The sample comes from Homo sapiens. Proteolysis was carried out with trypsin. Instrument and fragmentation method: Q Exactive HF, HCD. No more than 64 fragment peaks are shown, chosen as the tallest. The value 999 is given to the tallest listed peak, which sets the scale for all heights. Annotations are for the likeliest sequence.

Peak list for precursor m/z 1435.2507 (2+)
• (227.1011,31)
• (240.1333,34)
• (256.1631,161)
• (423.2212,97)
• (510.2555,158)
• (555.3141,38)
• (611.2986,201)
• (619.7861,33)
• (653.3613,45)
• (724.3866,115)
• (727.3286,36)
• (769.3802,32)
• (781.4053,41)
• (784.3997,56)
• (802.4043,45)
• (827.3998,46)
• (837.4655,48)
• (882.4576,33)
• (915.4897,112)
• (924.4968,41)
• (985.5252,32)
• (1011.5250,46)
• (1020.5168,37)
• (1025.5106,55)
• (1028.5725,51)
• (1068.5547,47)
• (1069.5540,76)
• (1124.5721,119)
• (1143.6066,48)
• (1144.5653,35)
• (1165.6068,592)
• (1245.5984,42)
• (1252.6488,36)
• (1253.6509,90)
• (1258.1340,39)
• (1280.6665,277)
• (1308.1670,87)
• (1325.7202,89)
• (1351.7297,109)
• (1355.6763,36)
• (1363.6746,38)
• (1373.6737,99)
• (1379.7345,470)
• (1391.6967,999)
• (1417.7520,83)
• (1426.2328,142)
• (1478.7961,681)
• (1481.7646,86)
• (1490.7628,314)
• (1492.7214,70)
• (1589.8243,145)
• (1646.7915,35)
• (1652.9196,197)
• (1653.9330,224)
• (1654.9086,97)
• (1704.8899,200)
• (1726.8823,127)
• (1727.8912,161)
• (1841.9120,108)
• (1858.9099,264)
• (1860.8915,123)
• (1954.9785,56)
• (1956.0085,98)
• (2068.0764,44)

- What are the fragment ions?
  {"227.1011": "PE internal", "256.1631": "b_3", "423.2212": "y_3", "510.2555": "y_4", "611.2986": "y_5", "653.3613": "b_8-H2O", "724.3866": "y_6", "784.3997": "b_9-H2O", "802.4043": "b_9", "837.4655": "y_7", "915.4897": "b_10", "924.4968": "y_8", "1011.5250": "y_9", "1028.5725": "b_11", "1068.5547": "y_10", "1143.6066": "b_12", "1165.6068": "y_11", "1258.1340": "y_24++", "1280.6665": "b_13", "1351.7297": "a_14", "1355.6763": "y_26-NH3++", "1373.6737": "y_13-H2O", "1379.7345": "b_14", "1391.6967": "y_13", "1426.2328": "prec-H2O++", "1478.7961": "b_15", "1490.7628": "y_14", "1589.8243": "y_15", "1704.8899": "b_17", "1726.8823": "y_16", "1727.8912": "y_16 M+1", "1841.9120": "y_17", "1954.9785": "y_18", "2068.0764": "y_19"}

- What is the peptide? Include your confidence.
  AALVGGTTMIIDHVVPEPGSSLLTSFEK
Probability correct: 0.99